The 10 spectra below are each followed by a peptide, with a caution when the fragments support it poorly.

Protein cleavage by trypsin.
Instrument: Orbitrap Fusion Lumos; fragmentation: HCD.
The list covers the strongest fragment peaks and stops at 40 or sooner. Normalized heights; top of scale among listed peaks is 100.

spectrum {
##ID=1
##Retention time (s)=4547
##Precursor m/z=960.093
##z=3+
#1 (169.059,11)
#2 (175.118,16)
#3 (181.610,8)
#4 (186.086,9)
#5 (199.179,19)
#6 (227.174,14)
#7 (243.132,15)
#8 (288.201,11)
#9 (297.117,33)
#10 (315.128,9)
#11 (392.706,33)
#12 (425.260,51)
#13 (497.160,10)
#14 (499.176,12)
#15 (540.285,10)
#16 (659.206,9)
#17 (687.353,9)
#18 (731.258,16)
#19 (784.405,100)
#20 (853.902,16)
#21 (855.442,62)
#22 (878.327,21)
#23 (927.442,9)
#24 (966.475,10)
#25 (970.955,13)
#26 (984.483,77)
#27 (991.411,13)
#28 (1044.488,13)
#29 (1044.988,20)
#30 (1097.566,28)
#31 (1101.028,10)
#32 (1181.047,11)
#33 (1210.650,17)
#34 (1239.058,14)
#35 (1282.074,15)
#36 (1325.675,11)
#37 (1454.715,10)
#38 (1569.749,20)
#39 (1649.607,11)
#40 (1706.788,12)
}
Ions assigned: 175.12 = y1, 288.20 = y2, 425.26 = y3, 540.29 = y4, 687.35 = y5, 784.41 = y6, 392.71 = y6²⁺, 855.44 = y7, 984.48 = y8, 1097.57 = y9, 1210.65 = y10, 1325.68 = y11, 1454.72 = y12, 1569.75 = y13, 1706.79 = y14, 853.90 = y14²⁺, 927.44 = y15²⁺, 970.96 = y16²⁺, 1044.49 = y17²⁺, 1101.03 = y18²⁺, 1181.05 = y19²⁺, 1282.07 = y21²⁺, 315.13 = b3, 966.48 = y8-H2O, 169.06 = b2-H2O, 297.12 = b3-H2O, 499.18 = b5-H2O, 659.21 = b6-H2O, 1649.61 = b14-H2O, 186.09 = internal-GQ, 199.18 = internal-LL-CO, 227.17 = internal-LL, 243.13 = internal-LE, 497.16 = internal-HDED, 1044.99 = y17²⁺ iso1
Potential peptides:
1) EGQSDC[Carbamidomethyl]IFSFHDEDLLEAPFDHIR picked at isotope +1 | 0.99

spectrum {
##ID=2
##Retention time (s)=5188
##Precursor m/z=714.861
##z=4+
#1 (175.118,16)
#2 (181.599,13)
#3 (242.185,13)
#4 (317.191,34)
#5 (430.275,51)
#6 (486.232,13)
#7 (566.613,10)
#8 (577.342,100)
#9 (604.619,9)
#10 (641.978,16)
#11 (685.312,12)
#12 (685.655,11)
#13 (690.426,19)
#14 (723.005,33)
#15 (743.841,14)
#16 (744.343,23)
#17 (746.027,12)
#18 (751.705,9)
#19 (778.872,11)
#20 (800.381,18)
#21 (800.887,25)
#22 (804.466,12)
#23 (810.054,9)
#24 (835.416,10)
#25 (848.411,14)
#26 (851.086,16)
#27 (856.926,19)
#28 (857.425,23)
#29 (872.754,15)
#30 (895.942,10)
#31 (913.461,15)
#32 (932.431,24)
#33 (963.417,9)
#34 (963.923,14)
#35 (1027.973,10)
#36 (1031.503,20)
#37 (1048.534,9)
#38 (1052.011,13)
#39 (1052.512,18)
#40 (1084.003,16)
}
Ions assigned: 175.12 = y1, 317.19 = y3, 430.28 = y4, 577.34 = y5, 690.43 = y6, 804.47 = y7, 1048.53 = y9, 743.84 = y13²⁺, 800.38 = y14²⁺, 856.93 = y15²⁺, 913.46 = y16²⁺, 242.19 = b2, 932.43 = b8, 1031.50 = b9, 848.41 = b15²⁺, 1084.00 = b19²⁺, 486.23 = b4-H2O, 895.94 = b16-H2O²⁺, 744.34 = y13²⁺ iso1, 800.89 = y14²⁺ iso1, 857.43 = y15²⁺ iso1
Potential peptides:
1) LKDM[Oxidation]ALEDVLIITGELDENLFLAAR with a calcium ion in place of two protons (+37.947 Da); the site is not settled | 0.90

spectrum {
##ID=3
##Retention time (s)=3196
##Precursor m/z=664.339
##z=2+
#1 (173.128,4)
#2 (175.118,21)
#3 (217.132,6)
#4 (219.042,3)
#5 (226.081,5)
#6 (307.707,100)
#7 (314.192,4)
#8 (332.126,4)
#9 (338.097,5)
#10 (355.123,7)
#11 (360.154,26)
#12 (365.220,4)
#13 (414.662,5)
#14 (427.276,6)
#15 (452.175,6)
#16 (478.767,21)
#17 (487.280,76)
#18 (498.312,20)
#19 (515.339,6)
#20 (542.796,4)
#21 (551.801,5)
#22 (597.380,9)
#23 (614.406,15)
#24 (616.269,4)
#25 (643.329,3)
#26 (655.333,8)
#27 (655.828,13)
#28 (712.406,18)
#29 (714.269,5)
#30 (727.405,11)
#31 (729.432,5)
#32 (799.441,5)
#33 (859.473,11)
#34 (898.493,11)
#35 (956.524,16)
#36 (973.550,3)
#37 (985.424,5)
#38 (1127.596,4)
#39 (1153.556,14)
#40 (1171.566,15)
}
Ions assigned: 175.12 = y1, 515.34 = y4, 614.41 = y5, 307.71 = y5²⁺, 729.43 = y6, 365.22 = y6²⁺, 973.55 = y8, 487.28 = y8²⁺, 551.80 = y9²⁺, 226.08 = b2, 355.12 = b3, 452.18 = b4, 714.27 = b6, 1153.56 = b10, 314.19 = y2-NH3, 427.28 = y3-NH3, 498.31 = y4-NH3, 597.38 = y5-NH3, 712.41 = y6-NH3, 859.47 = y7-NH3, 956.52 = y8-NH3, 478.77 = y8-NH3²⁺, 542.80 = y9-H2O²⁺, 338.10 = b3-NH3, 655.33 = precursor-H2O²⁺, 655.83 = precursor-NH3²⁺, 360.15 = internal-PFD
Potential peptides:
1) [Glu->pyro-Glu]-ENEPFDVALRR | 0.70

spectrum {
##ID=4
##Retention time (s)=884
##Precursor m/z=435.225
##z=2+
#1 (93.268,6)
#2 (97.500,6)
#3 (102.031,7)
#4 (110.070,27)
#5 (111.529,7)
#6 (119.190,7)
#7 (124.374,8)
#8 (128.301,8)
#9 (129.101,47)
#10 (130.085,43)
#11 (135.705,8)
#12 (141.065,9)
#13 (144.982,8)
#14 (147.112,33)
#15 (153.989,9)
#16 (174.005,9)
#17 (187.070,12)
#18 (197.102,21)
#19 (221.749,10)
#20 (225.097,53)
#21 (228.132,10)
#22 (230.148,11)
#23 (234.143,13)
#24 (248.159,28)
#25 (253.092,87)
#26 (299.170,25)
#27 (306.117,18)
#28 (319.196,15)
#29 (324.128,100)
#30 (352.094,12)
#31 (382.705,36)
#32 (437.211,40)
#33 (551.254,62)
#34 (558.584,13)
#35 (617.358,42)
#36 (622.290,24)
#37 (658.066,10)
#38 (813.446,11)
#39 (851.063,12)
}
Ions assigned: 147.11 = y1, 248.16 = y2, 319.20 = y3, 617.36 = y6, 253.09 = b2, 324.13 = b3, 437.21 = b4, 551.25 = b5, 622.29 = b6, 129.10 = y1-H2O, 130.09 = y1-NH3, 230.15 = y2-H2O, 306.12 = b3-H2O, 225.10 = a2, 228.13 = internal-LN, 299.17 = internal-ALN, 110.07 = immonium H
Potential peptides:
1) [Formyl]-SHALNATK | 0.70
2) S[Formyl]HALNATK | 0.15
The fragments leave the site open.

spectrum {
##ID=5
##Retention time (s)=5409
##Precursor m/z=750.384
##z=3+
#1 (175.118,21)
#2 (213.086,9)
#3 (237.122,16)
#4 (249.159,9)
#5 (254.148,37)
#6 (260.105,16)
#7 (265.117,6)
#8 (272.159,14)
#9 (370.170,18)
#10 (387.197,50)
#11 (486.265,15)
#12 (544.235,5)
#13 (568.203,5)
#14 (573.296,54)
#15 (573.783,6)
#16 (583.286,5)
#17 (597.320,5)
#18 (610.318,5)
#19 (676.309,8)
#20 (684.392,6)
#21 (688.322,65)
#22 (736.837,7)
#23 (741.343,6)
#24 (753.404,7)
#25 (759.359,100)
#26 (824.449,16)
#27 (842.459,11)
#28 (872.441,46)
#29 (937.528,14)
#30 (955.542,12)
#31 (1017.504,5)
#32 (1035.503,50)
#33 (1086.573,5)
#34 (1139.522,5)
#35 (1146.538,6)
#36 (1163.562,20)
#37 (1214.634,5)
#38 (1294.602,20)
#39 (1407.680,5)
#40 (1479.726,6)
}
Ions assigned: 175.12 = y1, 387.20 = y3, 486.27 = y4, 573.30 = y5, 688.32 = y6, 759.36 = y7, 872.44 = y8, 1035.50 = y9, 1163.56 = y10, 1294.60 = y11, 1407.68 = y12, 272.16 = b3, 842.46 = b9, 955.54 = b10, 1086.57 = b11, 1214.63 = b12, 370.17 = y3-NH3, 741.34 = y7-H2O, 1146.54 = y10-NH3, 254.15 = b3-H2O, 597.32 = b6-H2O, 753.40 = b8-H2O, 824.45 = b9-H2O, 937.53 = b10-H2O, 213.09 = internal-PD, 260.11 = internal-MQ
Potential peptides:
1) GTLLTEGVAIMQYLADSVPDR | 0.99

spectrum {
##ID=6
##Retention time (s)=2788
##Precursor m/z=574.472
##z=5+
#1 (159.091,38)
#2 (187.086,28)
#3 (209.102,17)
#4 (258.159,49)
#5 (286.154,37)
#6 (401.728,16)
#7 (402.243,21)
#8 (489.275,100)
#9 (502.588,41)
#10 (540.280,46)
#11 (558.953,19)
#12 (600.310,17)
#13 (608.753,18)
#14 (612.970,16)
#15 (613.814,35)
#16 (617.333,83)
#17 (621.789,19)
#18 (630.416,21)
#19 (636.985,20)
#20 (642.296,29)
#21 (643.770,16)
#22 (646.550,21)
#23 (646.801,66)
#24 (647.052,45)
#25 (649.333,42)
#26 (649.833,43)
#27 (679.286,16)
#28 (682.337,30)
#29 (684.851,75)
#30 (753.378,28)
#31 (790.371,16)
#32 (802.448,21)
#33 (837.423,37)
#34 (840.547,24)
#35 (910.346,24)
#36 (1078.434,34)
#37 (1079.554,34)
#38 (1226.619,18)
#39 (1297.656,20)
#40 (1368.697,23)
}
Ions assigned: 402.24 = y4, 489.28 = y5, 617.33 = y6, 802.45 = y7, 401.73 = y7²⁺, 1079.55 = y10, 540.28 = y10²⁺, 1226.62 = y11, 613.81 = y11²⁺, 1297.66 = y12, 649.33 = y12²⁺, 1368.70 = y13, 684.85 = y13²⁺, 753.38 = y14²⁺, 502.59 = y14³⁺, 837.42 = y16²⁺, 612.97 = y17³⁺, 682.34 = y19³⁺, 286.15 = b2, 600.31 = y6-NH3, 258.16 = a2, 209.10 = internal-HA, 159.09 = immonium W, 649.83 = y12²⁺ iso1
Potential peptides:
1) VWTNC[Carbamidomethyl]YHAYPAHAAFGGYK[Carbamidomethyl]QSGIGR | 0.90

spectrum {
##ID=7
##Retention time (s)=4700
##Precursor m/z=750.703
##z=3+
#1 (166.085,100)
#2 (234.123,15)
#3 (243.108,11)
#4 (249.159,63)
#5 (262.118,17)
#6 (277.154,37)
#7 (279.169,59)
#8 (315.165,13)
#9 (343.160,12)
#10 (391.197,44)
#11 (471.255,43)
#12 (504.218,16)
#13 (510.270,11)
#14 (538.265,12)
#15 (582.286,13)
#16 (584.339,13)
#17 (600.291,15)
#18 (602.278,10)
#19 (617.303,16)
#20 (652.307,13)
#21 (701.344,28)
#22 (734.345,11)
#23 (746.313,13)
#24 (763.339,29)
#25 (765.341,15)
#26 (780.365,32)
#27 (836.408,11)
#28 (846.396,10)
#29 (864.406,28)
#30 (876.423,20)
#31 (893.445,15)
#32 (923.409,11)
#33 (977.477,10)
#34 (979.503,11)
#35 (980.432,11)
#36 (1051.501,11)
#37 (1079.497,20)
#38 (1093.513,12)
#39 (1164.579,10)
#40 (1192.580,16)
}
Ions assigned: 166.09 = y1, 279.17 = y2, 979.50 = y9, 277.15 = b2, 391.20 = b3, 538.27 = b4, 652.31 = b5, 780.37 = b6, 893.45 = b7, 763.34 = b6-NH3, 876.42 = b7-NH3, 249.16 = a2, 510.27 = a4, 234.12 = internal-NF-CO, 243.11 = internal-NQ, 262.12 = internal-NF, 315.17 = internal-KAD, 343.16 = internal-ADGV, 504.22 = internal-NFNQ
Potential peptides:
1) YLNFNQLSQYTEKADGVIF | 0.99

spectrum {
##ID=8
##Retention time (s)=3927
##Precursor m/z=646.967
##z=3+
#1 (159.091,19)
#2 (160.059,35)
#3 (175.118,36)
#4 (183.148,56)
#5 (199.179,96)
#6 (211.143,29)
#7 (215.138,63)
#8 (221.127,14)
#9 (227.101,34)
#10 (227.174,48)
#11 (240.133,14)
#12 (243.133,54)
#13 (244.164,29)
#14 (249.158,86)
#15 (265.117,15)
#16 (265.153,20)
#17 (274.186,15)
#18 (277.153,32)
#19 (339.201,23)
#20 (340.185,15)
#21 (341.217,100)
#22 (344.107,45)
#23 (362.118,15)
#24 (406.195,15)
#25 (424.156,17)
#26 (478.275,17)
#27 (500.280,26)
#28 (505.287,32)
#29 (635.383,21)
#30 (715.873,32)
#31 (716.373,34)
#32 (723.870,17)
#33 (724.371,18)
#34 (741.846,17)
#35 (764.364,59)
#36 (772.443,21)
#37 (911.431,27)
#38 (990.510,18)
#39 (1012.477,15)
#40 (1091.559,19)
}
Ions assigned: no assignments
Potential peptides: unassigned

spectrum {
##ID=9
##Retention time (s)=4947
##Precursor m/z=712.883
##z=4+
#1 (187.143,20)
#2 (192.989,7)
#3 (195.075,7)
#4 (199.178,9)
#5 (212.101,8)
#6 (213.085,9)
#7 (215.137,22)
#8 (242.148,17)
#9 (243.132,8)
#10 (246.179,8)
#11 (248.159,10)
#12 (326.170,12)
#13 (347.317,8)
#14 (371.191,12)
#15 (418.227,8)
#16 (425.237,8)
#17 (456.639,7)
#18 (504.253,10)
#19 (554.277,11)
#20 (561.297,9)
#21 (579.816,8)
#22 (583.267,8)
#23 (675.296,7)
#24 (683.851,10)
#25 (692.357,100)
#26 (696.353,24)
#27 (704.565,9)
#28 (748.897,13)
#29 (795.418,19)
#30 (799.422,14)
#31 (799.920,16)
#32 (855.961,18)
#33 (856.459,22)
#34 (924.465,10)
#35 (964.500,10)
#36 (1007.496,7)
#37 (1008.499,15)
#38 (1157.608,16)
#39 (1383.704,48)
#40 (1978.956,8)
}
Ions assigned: 248.16 = y2, 1157.61 = y9, 1383.70 = y11, 692.36 = y11²⁺, 748.90 = y12²⁺, 799.42 = y13²⁺, 855.96 = y14²⁺, 242.15 = b2, 371.19 = b3, 583.27 = b5, 696.35 = b6, 795.42 = b7, 924.47 = b8, 1007.50 = b9-H2O, 187.14 = internal-TL-CO, 213.09 = internal-PD, 215.14 = internal-TL, 326.17 = internal-PDI, 425.24 = internal-PDIV, 554.28 = internal-PDIVE, 799.92 = y13²⁺ iso1, 856.46 = y14²⁺ iso1
Potential peptides:
1) LQQ[Deamidated]PDIVETLITLPETQLKEYFTK | 0.65
2) LQ[Deamidated]QPDIVETLITLPETQLKEYFTK | 0.35
The fragments leave the site open.

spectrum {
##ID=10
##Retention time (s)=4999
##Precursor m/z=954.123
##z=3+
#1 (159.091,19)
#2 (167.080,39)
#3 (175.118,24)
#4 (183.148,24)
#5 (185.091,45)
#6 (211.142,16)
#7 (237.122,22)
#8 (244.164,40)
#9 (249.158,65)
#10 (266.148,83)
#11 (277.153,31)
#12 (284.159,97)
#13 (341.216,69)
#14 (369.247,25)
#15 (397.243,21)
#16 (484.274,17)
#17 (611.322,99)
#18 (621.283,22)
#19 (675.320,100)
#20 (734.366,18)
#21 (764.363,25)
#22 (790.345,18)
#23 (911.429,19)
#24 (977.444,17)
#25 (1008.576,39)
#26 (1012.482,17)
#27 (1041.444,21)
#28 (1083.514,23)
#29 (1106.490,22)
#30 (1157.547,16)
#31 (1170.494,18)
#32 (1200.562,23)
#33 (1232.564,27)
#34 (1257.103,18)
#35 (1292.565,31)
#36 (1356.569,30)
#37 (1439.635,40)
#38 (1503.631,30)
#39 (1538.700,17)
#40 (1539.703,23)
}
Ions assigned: 175.12 = y1, 675.32 = y6, 790.35 = y7, 1041.44 = y9, 1170.49 = y10, 1356.57 = y11, 1503.63 = y12, 1232.56 = y20²⁺, 185.09 = b2, 284.16 = b3, 397.24 = b4, 484.27 = b5, 611.32 = y6-CH4SO, 977.44 = y9-CH4SO, 1106.49 = y10-CH4SO, 1292.57 = y11-CH4SO, 1439.64 = y12-CH4SO, 1538.70 = y13-CH4SO, 1200.56 = y20-CH4SO²⁺, 167.08 = b2-H2O, 266.15 = b3-H2O, 369.25 = a4, 341.22 = internal-LQV, 159.09 = immonium W, 1539.70 = y13-CH4SO iso1
Potential peptides:
1) PSVISYEQLLQVFWENHDPAQGM[Oxidation]R | 0.85
2) PSVISYEQLLQVFWENHDP[Oxidation]AQGMR | 0.05
The fragments leave the site open.